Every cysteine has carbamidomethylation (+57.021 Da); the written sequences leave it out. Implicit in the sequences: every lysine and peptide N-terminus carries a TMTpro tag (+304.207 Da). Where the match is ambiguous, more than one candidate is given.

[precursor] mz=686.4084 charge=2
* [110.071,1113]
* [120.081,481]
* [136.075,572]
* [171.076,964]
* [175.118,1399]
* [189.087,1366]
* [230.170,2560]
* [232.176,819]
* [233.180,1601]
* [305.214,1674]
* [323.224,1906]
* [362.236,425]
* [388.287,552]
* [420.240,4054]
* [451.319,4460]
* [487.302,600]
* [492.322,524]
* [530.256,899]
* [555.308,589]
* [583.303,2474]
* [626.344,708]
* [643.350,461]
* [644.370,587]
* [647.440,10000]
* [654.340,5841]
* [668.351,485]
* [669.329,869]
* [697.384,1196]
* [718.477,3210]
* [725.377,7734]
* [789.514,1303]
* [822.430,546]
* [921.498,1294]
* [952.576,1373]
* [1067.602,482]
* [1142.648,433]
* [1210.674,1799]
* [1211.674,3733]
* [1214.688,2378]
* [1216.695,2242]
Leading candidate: DYAAPVK
Certainty: 99%
Elemental formula: C51[13C]14H104N10[15N]4O17
Calculated mass: 1370.8055 Da
Precursor error: -2.4 ppm
Bonds covered: 6 of 6
Source protein: Immunoglobulin heavy variable 3-15 (IGHV3-15, A0A0B4J1V0)
Residues: 80-86
Protein's organism: Homo sapiens
Measured neutral mass: 1370.802 Da
Specificity: one end was not made by the enzyme
Order taken from the database: none
Peak identities: 136.075 imm Y | 305.214 cleaved tag | 420.240 b1 | 451.319 y1 | 555.308 a2 | 583.303 b2 | 626.344 a3 | 647.440 y3 | 654.340 b3 | 697.384 a4 | 718.477 y4 | 725.377 b4 | 789.514 y5 | 822.430 b5 | 921.498 b6 | 952.576 y6

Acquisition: Taxon: Homo sapiens. The proteins underwent trypsin digestion. Acquisition details: instrument Orbitrap Exploris 480, fragmentation HCD.